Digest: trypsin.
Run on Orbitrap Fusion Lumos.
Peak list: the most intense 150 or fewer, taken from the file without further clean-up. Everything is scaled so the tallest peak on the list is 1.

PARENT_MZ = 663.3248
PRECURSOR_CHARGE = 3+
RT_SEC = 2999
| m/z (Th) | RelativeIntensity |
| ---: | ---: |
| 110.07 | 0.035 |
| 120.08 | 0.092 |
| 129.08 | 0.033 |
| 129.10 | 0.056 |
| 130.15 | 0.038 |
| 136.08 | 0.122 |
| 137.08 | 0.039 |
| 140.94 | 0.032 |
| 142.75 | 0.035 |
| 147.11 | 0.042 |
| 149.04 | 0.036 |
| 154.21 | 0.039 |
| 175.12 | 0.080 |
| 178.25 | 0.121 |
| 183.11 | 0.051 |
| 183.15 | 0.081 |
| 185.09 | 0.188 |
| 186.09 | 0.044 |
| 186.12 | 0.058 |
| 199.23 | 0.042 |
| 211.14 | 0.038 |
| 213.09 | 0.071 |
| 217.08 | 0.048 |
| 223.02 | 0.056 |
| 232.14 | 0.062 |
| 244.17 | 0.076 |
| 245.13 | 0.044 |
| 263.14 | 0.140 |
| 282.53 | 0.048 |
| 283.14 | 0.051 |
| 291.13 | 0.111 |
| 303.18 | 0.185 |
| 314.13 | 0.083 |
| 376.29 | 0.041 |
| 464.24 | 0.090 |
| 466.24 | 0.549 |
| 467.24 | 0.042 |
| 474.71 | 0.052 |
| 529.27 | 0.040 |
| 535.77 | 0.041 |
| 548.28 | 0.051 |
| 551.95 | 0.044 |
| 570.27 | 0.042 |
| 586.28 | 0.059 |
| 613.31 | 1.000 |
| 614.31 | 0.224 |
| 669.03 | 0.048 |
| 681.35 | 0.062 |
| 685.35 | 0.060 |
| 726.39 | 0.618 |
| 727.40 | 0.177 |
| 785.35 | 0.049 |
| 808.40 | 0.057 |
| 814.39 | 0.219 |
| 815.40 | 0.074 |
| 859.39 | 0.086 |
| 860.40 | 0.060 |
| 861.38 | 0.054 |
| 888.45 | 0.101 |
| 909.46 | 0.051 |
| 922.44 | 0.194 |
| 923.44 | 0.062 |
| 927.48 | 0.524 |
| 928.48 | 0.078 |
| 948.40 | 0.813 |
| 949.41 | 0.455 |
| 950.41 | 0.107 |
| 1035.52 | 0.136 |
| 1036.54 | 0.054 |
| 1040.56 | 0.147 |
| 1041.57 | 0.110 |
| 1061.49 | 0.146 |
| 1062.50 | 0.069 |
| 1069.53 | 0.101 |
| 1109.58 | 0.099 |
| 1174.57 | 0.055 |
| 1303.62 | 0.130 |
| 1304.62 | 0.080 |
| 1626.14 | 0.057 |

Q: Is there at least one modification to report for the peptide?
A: Yes. To be listed: cysteinylation on C11.

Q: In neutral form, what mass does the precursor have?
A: Mass (neutral) 1986.953 Da, computed as (m/z − 1.00728) × 3.

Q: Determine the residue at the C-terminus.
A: Arginine, written R.

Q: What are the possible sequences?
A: DPTSGKVELIC(+119.00)LFYAGR (0.90)

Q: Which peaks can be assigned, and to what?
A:
| m/z | ion |
|---|---|
| 175.12 | y1 |
| 232.14 | y2 |
| 303.18 | y3 |
| 466.24 | y4 |
| 613.31 | y5 |
| 726.39 | y6 |
| 948.40 | y7 |
| 474.71 | y7^2+ |
| 1061.49 | y8 |
| 1174.57 | y9 |
| 1303.62 | y10 |
| 888.45 | y15^2+ |
| 213.09 | b2 |
| 314.13 | b3 |
| 586.28 | b6 |
| 685.35 | b7 |
| 814.39 | b8 |
| 927.48 | b9 |
| 464.24 | b9^2+ |
| 1040.56 | b10 |
| 909.46 | b9-18 |
| 185.09 | a2 |
| 186.12 | int. GK |
| 120.08 | immonium F |
| 136.08 | immonium Y |
| 467.24 | y4 iso1 |
| 614.31 | y5 iso1 |
| 727.40 | y6 iso1 |
| 815.40 | b8 iso1 |
| 928.48 | b9 iso1 |
| 949.41 | y7 iso1 |
| 950.41 | y7 iso2 |
| 1041.57 | b10 iso1 |
| 1062.50 | y8 iso1 |
| 1304.62 | y10 iso1 |

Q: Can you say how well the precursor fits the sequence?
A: Taking 663.3254 as the calculated m/z, the error equals -0.9 ppm.

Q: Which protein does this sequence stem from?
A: Peptidase M6 (CUB97_03000, A0A2M8M7Z6), residues 254 to 270; number of other genes with the same peptide: 10.

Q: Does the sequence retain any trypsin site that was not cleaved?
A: Cleavage did not occur after K6; the total is 1.